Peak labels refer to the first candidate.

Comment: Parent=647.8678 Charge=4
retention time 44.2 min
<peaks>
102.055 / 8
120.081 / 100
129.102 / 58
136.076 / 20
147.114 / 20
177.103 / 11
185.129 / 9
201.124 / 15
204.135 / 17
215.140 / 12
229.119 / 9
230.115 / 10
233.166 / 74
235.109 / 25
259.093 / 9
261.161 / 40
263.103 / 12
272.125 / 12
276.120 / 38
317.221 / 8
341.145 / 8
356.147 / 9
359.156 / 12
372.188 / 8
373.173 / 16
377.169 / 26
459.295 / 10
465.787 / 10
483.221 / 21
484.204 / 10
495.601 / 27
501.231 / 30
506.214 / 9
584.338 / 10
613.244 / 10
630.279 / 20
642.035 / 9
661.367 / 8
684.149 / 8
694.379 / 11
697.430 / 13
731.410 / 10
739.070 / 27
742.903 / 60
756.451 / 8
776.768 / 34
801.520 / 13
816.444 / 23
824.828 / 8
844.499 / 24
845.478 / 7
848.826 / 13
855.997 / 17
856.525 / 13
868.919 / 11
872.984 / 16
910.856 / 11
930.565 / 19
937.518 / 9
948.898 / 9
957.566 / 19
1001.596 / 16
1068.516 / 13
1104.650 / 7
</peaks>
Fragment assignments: 147.11 is y(1), 204.14 is y(2), 317.22 is y(3), 459.30 is y(5), 801.52 is y(8), 930.57 is y(9), 465.79 is y(9) 2+, 1001.60 is y(10), 694.38 is y(13) 2+, 742.90 is y(14) 2+, 495.60 is y(14) 3+, 816.44 is y(15) 2+, 872.98 is y(16) 2+, 739.07 is y(20) 3+, 776.77 is y(21) 3+, 261.16 is b(2), 844.50 is b(7), 957.57 is b(8), 1104.65 is b(9), 129.10 is y(1)-H2O, 584.34 is b(5)-H2O, 233.17 is a(2), 185.13 is internal AI, 201.12 is internal ID-CO, 215.14 is internal TL, 229.12 is internal ID, 259.09 is internal EE, 356.15 is internal PEE, 484.20 is internal PEEQ, 102.06 is imm. E, 120.08 is imm. F
Candidates, best first: {"FLIDINKLFPEEQAETLKAAIGK": "50%", "FLIDINKLFPEEQAETIKAAIGK": "50%"}
Precursor neutral mass: 2587.442 Da

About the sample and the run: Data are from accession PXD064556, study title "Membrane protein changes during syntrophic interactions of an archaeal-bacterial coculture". The study's record names Nitratidesulfovibrio vulgaris str. Hildenborough and Methanococcus maripaludis S2. Recorded for this sample: treatment: monoculture; material: whole cells; medium: CCMA medium, anaerobic, 37 °C; time: stationary phase. The digest was prepared with trypsin. MS/MS on Orbitrap Exploris 480, fragmentation by HCD.